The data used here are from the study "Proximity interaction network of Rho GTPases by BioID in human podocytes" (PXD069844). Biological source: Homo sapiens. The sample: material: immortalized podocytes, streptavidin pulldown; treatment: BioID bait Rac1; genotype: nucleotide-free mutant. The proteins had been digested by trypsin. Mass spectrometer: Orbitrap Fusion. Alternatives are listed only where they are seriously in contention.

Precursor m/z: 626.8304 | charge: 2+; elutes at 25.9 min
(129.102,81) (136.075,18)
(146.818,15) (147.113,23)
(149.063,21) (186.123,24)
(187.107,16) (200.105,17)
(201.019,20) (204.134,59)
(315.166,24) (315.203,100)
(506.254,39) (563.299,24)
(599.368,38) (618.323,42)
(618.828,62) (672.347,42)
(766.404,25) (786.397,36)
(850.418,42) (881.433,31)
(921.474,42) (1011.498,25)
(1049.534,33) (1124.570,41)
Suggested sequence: KGK[+58.0055]DSLYAQGK
Probability: 0.70
What each peak is:
129.10 → y1-H2O+
136.08 → imm. Y
147.11 → y1+
186.12 → b2+
187.11 → y2-NH3+
200.11 → int AQ
204.13 → y2+
315.17 → y3-NH3+
618.32 → p-NH3++
618.83 → p-NH3++ iso1
766.40 → y7+
850.42 → b7+
881.43 → y8+
921.47 → b8+
1049.53 → b9+
1124.57 → y10+